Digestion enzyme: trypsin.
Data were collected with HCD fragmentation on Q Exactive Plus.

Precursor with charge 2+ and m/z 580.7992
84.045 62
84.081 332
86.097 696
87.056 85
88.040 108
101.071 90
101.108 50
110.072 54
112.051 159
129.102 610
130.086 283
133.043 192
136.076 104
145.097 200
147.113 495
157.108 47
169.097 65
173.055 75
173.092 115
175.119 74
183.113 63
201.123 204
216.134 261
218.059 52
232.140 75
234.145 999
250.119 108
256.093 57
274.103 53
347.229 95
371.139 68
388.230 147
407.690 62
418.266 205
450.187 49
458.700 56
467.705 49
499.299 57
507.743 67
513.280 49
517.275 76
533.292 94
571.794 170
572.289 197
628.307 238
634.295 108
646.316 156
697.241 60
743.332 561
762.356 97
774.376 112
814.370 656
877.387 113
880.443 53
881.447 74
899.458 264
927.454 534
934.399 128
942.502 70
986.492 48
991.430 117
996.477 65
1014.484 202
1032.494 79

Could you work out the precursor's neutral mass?
It comes to 1159.584 Da, via (m/z − 1.00728) × 2.

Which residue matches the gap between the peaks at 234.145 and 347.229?
Observed 113.084, residue mass 113.084, matched to leucine or isoleucine (L/I).

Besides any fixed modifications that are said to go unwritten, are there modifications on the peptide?
None.

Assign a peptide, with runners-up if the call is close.
#1 RQEVDDALSK - firm

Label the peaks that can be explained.
immonium E-H2O 84.045, immonium K-NH3 84.081, immonium L/I 86.097, immonium D 88.040, immonium Q 101.071, immonium K 101.108, y1-H2O 129.102, y1-NH3 130.086, y1 147.113, internal-LS-H2O 183.113, internal-LS 201.123, y2-H2O 216.134, y2 234.145, y3 347.229, b7^2 407.690, y4 418.266, b9^2 507.743, b4 513.280, y5 533.292, parent-H2O^2 571.794, parent-NH3^2 572.289, b5 628.307, b6 743.332, b7 814.370, a8 899.458, b8 927.454, a9 986.492, b9-H2O 996.477, b9 1014.484